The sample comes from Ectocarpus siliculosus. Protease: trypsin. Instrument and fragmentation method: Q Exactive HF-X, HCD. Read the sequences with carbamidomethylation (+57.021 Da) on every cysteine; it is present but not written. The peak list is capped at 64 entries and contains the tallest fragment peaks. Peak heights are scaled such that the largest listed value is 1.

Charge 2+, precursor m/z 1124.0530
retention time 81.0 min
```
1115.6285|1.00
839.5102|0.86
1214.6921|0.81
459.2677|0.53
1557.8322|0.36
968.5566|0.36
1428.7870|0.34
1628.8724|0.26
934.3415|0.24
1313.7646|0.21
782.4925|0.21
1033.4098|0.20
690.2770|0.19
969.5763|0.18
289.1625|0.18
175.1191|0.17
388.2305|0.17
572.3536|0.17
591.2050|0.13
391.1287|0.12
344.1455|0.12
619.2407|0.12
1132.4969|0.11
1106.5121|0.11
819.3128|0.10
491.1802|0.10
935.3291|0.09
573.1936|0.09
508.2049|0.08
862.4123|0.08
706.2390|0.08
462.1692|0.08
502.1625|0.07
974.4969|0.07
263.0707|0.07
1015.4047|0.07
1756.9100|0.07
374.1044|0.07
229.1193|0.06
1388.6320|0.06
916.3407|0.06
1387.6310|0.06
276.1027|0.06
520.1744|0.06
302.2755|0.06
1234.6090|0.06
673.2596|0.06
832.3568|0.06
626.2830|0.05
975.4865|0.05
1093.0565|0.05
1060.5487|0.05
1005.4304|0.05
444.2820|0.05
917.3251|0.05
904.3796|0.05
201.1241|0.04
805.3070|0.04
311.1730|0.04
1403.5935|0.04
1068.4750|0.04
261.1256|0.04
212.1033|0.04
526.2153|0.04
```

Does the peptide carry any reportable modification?
Yes, as follows: oxidation on M4.

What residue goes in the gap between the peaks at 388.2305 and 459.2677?
They sit 71.0372 apart, and that matches alanine (A) (residue mass 71.0371).

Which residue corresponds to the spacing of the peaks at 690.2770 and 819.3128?
Observed difference: 129.0358. Matching residue: glutamate (E). Residue mass: 129.0426.

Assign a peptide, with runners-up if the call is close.
VEDM[+15.9949]QAEDVVFEGPIIAVNR
Confidence: very strong

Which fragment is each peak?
{"y1+": 175.12, "y2+": 289.16, "y3+": 388.23, "y4+": 459.27, "y5+": 572.35, "y7+": 782.49, "y8+": 839.51, "y9+": 968.56, "y10+": 1115.63, "y11+": 1214.69, "y12+": 1313.76, "y13+": 1428.79, "y14+": 1557.83, "y15+": 1628.87, "y16+": 1756.91, "b2+": 229.12, "b3+": 344.15, "b4+": 491.18, "b5+": 619.24, "b6+": 690.28, "b7+": 819.31, "b8+": 934.34, "b9+": 1033.41, "b10+": 1132.50, "b6-CH4SO+": 626.28, "b6-NH3+": 673.26, "b8-H2O+": 916.34, "b8-NH3+": 917.33, "b9-H2O+": 1015.40, "a2+": 201.12, "int(DM[+15.9949])": 263.07, "int(M[+15.9949]Q)": 276.10, "int(DM[+15.9949]Q)": 391.13, "int(DM[+15.9949]QA)": 462.17, "int(EDM[+15.9949]Q)": 520.17}

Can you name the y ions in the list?
y1, y2, y3, y4, y5, y7, y8, y9, y10, y11, y12, y13, y14, y15 and y16.